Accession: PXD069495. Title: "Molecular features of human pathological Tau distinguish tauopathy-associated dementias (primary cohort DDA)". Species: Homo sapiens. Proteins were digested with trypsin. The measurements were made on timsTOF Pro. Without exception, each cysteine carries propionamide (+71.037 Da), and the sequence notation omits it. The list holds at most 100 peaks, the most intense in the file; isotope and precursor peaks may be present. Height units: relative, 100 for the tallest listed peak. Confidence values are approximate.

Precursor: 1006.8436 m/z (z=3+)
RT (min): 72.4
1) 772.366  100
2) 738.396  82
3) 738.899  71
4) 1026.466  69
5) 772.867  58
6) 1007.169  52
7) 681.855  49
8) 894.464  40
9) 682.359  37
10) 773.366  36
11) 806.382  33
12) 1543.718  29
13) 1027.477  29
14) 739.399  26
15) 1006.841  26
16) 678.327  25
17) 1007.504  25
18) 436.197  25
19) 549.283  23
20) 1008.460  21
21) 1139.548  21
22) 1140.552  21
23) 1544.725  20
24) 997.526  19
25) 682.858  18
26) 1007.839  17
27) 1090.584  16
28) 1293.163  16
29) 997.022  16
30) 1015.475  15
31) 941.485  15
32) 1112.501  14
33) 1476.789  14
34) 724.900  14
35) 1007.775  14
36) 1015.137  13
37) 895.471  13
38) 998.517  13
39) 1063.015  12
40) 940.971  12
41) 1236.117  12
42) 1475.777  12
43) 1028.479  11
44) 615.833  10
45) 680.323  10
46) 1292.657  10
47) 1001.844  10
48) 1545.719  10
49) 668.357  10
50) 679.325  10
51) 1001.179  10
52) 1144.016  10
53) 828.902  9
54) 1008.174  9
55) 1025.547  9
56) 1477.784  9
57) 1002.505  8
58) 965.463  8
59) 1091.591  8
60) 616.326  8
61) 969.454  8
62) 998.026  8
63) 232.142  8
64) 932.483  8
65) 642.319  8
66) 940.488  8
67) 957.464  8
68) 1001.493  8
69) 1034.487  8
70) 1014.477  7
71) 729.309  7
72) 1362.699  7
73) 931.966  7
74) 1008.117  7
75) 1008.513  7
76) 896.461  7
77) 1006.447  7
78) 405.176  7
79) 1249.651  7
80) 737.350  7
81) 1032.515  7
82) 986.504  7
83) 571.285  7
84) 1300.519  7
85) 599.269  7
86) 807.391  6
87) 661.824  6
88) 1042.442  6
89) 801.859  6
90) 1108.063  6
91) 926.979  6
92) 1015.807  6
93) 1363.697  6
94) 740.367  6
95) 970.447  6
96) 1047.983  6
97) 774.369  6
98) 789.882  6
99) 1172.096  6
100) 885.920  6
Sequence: VVTSEQHIPVSANLPSGYLGYQELGM(ox)GR
Conf.: near certain
Could also be: n/a
Mods: oxidation on M26
Chemical formula: C132H208N36O43S
Intensity explained: 76%
Backbone bonds with an ion: 15 of 27
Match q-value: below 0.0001
Source protein: Dedicator of cytokinesis protein 9 (DOCK9, Q9BZ29)
Explained peaks: {"232.142": "y2", "405.176": "internal PSGY", "436.197": "y4", "549.283": "y5", "615.833": "b12-H2O 2+", "616.326": "b12-NH3 2+", "678.327": "y6", "679.325": "y6 isotope", "680.323": "y12 2+", "681.855": "b13 2+", "682.359": "b13 2+ isotope", "682.858": "b13 2+ 2nd isotope", "738.396": "b14 2+", "738.899": "b14 2+ isotope", "739.399": "b14 2+ 2nd isotope", "740.367": "y14-CH4SO 2+", "772.366": "y14 2+", "772.867": "y14 2+ isotope", "773.366": "y14 2+ 2nd isotope", "806.382": "y7", "807.391": "y7 isotope", "828.902": "y15 2+", "885.920": "y16 2+", "894.464": "b8", "895.471": "b8 isotope", "931.966": "b18-NH3 2+", "940.488": "b18 2+", "969.454": "y8", "997.022": "b19 2+", "997.526": "b19 2+ isotope", "998.026": "b19 2+ 2nd isotope", "1001.179": "parent-NH3 3+", "1006.841": "parent 3+", "1007.169": "parent 3+ isotope", "1007.504": "parent 3+ 2nd isotope", "1007.839": "parent 3+ 3rd isotope", "1008.460": "y9-H2O", "1014.477": "y19 2+", "1025.547": "b20 2+", "1026.466": "y9", "1027.477": "y9 isotope", "1028.479": "y9 2nd isotope", "1063.015": "y20 2+", "1090.584": "b10", "1091.591": "b10 isotope", "1139.548": "y10", "1140.552": "y10 isotope", "1362.699": "b13", "1363.697": "b13 isotope", "1475.777": "b14", "1476.789": "b14 isotope", "1477.784": "b14 2nd isotope", "1543.718": "y14", "1544.725": "y14 isotope", "1545.719": "y14 2nd isotope"}